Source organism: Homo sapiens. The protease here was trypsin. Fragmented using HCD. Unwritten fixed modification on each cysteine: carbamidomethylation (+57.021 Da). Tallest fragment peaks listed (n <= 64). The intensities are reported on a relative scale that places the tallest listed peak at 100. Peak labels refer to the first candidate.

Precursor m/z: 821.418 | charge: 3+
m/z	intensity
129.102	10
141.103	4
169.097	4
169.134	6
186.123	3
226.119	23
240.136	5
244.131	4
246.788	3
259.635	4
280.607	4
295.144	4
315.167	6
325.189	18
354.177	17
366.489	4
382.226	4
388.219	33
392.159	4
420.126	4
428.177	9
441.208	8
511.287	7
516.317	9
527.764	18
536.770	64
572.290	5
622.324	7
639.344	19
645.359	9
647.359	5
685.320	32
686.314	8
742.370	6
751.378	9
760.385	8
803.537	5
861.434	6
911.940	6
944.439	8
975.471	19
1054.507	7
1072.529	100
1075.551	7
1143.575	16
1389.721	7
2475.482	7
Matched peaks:
- y4, 388.219
- y5 +K, 516.317
- y6 +E, 645.359
- y7 +D, 760.385
- y8 +T, 861.434
- y10 +GG, 975.471
- y11 +P, 1072.529
- y11 2+, 536.770
- y12 +A, 1143.575
- y12 2+, 572.290
- y19 2+, 911.940
- b2 +DK, 244.131
- b3 +A, 315.167
- b5 +PV, 511.287
- b6 +Q, 639.344
- b14, 1389.721
- y1-H2O, 129.102
- y2-H2O, 186.123
- y7-H2O, 742.370
- y11-H2O, 1054.507
- y11-H2O 2+, 527.764
- b2-H2O, 226.119
- b6-NH3, 622.324
- internal-AP-CO, 141.103
- internal-AP, 169.097
- internal-PAA, 240.136
- internal-PVQ, 325.189
- internal-QPQ, 354.177
- internal-PGGTD, 428.177
- internal-PQQS, 441.208
Proposed sequence: DKAPVQPQQSPAAAPGGTDEKPSGK with an M+1 precursor [fairly high, 90%]
Explained intensity: 79%
Taxon: Homo sapiens